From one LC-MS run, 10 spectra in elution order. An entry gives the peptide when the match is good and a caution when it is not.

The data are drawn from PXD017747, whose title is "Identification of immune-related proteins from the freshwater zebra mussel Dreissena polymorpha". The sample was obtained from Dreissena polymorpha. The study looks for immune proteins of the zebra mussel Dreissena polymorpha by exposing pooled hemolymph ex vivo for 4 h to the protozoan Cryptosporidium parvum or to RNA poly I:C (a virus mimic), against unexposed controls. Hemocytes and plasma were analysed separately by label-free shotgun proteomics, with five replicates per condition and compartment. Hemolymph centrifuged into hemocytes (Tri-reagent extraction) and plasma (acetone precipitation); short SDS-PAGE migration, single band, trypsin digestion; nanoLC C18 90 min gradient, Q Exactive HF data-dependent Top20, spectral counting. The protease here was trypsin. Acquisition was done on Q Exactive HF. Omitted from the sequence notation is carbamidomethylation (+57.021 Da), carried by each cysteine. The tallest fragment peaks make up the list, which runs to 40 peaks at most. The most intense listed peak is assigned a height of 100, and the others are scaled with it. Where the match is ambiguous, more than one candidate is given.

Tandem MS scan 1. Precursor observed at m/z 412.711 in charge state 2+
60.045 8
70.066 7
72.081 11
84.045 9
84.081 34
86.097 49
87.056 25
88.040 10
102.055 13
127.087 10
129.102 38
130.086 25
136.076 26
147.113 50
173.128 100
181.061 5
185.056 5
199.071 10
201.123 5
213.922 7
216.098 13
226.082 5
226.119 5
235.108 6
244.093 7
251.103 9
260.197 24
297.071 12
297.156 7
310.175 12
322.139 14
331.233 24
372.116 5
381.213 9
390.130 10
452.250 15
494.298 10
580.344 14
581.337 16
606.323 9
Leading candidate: NESYALK (very likely, 85%)
Annotated peaks: 60.045 immonium S | 84.045 immonium E-18 | 84.081 immonium K-17 | 86.097 immonium L/I | 87.056 a1 | 102.055 immonium E | 129.102 y1-18 | 130.086 y1-17 | 136.076 immonium Y | 147.113 y1 | 216.098 a2 | 226.082 b2-18 | 235.108 int(YA) | 244.093 b2 | 251.103 int(SY) | 260.197 y2 | 322.139 int(SYA) | 331.233 y3 | 494.298 y4

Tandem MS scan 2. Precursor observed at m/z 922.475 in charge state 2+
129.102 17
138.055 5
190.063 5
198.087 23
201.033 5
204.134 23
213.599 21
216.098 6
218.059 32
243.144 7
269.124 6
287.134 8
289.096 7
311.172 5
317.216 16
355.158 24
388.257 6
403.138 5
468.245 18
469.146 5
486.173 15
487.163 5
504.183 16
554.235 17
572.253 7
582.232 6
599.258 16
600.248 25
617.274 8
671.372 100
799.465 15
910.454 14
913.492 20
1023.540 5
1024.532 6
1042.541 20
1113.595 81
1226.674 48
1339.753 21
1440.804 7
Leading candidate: no reliable match

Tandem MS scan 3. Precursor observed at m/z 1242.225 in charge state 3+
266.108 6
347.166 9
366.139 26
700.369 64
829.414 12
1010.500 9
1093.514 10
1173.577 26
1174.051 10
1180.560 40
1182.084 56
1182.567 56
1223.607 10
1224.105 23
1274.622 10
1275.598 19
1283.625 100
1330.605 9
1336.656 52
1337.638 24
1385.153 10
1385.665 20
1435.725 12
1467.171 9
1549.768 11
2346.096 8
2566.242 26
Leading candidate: unknown

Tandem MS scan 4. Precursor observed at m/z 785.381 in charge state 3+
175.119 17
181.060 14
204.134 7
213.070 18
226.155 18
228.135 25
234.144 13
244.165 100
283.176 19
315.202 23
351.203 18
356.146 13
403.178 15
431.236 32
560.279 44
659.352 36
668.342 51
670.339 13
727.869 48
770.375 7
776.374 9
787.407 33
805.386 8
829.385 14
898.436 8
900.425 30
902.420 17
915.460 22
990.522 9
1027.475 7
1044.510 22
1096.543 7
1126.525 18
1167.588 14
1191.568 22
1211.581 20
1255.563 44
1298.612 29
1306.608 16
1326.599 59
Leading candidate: unidentified

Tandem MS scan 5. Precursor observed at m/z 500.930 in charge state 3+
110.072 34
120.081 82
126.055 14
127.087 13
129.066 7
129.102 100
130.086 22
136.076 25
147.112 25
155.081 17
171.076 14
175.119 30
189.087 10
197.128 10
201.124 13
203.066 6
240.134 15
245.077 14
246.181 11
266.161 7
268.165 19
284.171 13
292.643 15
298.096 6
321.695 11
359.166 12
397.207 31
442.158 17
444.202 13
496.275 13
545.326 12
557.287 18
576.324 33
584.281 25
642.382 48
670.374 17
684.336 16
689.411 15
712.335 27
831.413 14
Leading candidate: SDRPQQFPGLEVK (near certain, 98%)
Annotated peaks: 120.081 immonium F | 129.102 y1-18 | 130.086 y1-17 | 147.112 y1 | 203.066 b2 | 246.181 y2 | 268.165 int(PGL) | 292.643 b5^2 | 321.695 y6^2 | 359.166 b3 | 397.207 int(PGLE) | 496.275 int(PGLEV) | 545.326 y5 | 584.281 b5 | 642.382 y6 | 712.335 b6

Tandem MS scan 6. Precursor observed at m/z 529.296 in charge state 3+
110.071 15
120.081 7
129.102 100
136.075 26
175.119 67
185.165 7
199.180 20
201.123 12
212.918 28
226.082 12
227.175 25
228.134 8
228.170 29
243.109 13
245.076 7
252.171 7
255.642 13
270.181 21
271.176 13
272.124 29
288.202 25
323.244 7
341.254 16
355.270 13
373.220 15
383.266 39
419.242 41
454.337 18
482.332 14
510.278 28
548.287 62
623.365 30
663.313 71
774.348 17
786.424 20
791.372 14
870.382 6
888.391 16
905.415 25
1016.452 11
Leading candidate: VKLLVQNQDEMIR (near certain, 99%)
Annotated peaks: 175.119 y1 | 199.180 int(LL-28) | 227.175 int(LL) | 228.134 int(VQ) | 228.170 b2 | 243.109 int(QN) | 245.076 int(DE) | 271.176 y2-17 | 288.202 y2 | 323.244 b3-18 | 341.254 b3 | 355.270 int(KLL) | 419.242 y3 | 454.337 b4 | 548.287 y4 | 663.313 y5 | 774.348 y6-17 | 791.372 y6 | 888.391 y7-17 | 905.415 y7 | 1016.452 y8-17

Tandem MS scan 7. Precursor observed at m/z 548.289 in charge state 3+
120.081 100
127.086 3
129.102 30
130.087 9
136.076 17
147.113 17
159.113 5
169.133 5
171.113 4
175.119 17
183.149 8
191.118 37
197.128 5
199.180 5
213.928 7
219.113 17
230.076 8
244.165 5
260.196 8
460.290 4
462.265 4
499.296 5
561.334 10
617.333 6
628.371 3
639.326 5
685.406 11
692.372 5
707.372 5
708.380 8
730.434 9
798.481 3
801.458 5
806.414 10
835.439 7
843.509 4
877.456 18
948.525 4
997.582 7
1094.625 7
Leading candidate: FADNTPPVHAYAVLK (likely, 80%)
Annotated peaks: 120.081 immonium F | 129.102 y1-18 | 130.087 y1-17 | 136.076 immonium Y | 147.113 y1 | 169.133 int(PV-28) | 171.113 int(AV) | 191.118 a2 | 197.128 int(PV) | 219.113 b2 | 230.076 int(DN) | 260.196 y2 | 499.296 y9^2 | 639.326 int(PVHAYA) | 801.458 y7 | 997.582 y9 | 1094.625 y10

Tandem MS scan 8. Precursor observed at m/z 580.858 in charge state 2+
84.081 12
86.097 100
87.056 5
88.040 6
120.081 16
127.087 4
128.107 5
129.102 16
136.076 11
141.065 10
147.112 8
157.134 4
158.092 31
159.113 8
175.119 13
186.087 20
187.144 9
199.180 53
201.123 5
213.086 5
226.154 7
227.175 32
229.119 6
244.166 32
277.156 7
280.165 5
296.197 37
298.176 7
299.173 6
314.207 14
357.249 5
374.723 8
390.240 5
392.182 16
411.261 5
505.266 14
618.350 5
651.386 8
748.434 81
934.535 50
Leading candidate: LLSVPSILYR (likely, 65%)
Annotated peaks: 86.097 immonium L/I | 136.076 immonium Y | 158.092 y1-17 | 175.119 y1 | 199.180 a2 | 201.123 int(LS) | 227.175 b2 | 277.156 int(LY) | 280.165 int(PSI-18) | 296.197 b3-18 | 298.176 int(PSI) | 314.207 b3 | 374.723 y6^2 | 390.240 int(ILY) | 411.261 int(PSIL) | 651.386 y5 | 748.434 y6 | 934.535 y8

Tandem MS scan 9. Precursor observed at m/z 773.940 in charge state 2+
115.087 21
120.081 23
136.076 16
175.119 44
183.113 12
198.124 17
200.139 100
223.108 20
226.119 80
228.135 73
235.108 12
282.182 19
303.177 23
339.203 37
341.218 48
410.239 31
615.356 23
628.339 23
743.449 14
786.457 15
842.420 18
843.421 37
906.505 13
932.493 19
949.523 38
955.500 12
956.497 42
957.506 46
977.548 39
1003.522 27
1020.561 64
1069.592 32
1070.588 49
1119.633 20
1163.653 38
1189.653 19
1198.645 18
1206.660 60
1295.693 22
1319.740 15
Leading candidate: unidentified

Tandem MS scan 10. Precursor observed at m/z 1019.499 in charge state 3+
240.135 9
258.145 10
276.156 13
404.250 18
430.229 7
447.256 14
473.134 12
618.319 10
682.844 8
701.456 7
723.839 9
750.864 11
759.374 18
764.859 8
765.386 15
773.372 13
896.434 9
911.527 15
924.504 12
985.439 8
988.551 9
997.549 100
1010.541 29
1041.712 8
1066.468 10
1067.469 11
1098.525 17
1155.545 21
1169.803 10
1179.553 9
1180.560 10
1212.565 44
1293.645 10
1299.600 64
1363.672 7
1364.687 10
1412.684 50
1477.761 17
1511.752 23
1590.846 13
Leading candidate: unassigned